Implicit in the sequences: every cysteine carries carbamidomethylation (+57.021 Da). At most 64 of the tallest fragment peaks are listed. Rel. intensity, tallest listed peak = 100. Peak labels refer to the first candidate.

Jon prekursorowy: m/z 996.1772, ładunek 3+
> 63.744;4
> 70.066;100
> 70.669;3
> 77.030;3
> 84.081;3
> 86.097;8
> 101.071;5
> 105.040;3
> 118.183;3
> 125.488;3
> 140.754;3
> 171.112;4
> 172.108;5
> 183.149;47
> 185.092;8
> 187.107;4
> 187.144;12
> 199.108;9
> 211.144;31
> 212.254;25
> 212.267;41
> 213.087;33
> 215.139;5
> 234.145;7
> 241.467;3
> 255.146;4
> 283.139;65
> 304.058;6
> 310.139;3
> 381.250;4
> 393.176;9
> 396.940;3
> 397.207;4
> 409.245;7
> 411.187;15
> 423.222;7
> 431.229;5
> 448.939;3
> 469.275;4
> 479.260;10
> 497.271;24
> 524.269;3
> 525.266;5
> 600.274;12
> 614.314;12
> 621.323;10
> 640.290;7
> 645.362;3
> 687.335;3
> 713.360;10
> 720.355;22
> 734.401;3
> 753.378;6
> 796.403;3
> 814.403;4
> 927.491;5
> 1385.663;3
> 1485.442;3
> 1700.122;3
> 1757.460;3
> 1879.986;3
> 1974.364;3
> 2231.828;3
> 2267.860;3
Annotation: 234.145 = y2+; 397.207 = y3+; 199.108 = y3++; 525.266 = y4+; 640.290 = y5+; 753.378 = y6+; 614.314 = y10++; 720.355 = y12++; 215.139 = b2+; 497.271 = b5+; 814.403 = b8+; 927.491 = b9+; 479.260 = b5-H2O+; 796.403 = b8-H2O+; 187.144 = a2+; 469.275 = a5+; 283.139 = int. PGQ; 310.139 = int. PDP; 409.245 = int. PTPI; 411.187 = int. PDPT; 423.222 = int. IPDP; 431.229 = int. PGYI; 600.274 = int. PGQPGY; 621.323 = int. PDPTPI; 687.335 = int. PDPTYI; 70.066 = imm. P; 84.081 = imm. K-NH3; 86.097 = imm. L/I; 101.071 = imm. Q
Best match: TLPGQPGYIPDPTPIPDPTYILDQYSK, probable, 90%
PTMs: none | Explained intensity: 57% | Bond coverage: 11 of 26 | Protein's organism: Cryptococcus neoformans | Measured neutral mass: 2985.510 Da | Order taken from the database: T1-L2, P3-Q5, P6-Y8, P10-I15, P16-D17, P18-I21, S26-K27

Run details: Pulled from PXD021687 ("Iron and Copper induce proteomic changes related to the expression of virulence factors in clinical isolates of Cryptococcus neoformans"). The sample under study is from Cryptococcus neoformans VNI. Conditions of this sample: strain: clinical isolate 2807 (VNI); material: cytoplasmic protein extract of yeast cells; medium: minimal medium. Digestion enzyme: trypsin. The data come from Q Exactive HF.